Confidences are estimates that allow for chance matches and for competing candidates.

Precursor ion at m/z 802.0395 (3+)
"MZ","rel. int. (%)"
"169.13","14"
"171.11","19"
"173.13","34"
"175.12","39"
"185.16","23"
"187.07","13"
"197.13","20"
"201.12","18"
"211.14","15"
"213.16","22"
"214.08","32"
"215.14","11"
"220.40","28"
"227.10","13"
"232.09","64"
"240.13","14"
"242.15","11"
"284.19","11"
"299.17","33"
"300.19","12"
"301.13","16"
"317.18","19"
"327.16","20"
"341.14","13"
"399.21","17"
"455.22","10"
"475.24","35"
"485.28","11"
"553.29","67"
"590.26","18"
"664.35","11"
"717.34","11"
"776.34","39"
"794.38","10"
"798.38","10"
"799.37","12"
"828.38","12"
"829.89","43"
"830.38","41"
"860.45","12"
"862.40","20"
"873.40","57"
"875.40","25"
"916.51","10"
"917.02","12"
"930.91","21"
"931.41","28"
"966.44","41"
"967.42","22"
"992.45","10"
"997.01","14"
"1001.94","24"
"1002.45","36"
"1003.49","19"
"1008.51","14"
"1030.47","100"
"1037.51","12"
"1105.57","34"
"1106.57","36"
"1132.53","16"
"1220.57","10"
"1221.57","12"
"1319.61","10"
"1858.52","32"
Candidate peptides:
1) SGSIGAADSPENWEKVWDNWR, 0.99
Chemical formula: C106H150N30O35 | Precursor error: +3.6 ppm | Source protein: Abasic site processing protein HMCES (HMCES, Q96FZ2) | Species: Homo sapiens
Identified fragments:
y1 +R 175.12
y3 +NW 475.24
y4 +D 590.26
y5 +W 776.34
y6 +V 875.40
y7 +K 1003.49
y8 +E 1132.53
y12 2+ 829.89
y13 2+ +S 873.40
y14 2+ +D 930.91
y15 2+ +A 966.44
y16 2+ +A 1001.94
y17 2+ +G 1030.47
b3 +SGS 232.09
b3-H2O 214.08
b4-H2O 327.16
b6-H2O 455.22
internal IG 171.11
internal SI-CO 173.13
internal AD 187.07
internal SI 201.12
internal PE 227.10
internal IGA 242.15
internal PEN 341.14
y14 2+ M+1 931.41
Probably co-isolated: HYLHIIENKPLYPVIYDSNGVVLSMPPIINGDHSR (5+), giving b2 301.13, y3 399.21, b5 664.35, y7 798.38, y9 1008.51, y10 1105.57

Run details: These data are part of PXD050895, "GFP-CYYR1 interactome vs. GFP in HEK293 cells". Sample from Homo sapiens. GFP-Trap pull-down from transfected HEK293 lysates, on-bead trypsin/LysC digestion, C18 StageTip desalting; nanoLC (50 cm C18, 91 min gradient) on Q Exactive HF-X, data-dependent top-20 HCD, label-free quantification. Recorded for this sample: strain: HEK293; material: cell lysate; extract: GFP-Trap affinity pull-down. Proteins were subjected to digestion with trypsin. Instrument = Q Exactive HF-X; fragmentation = HCD.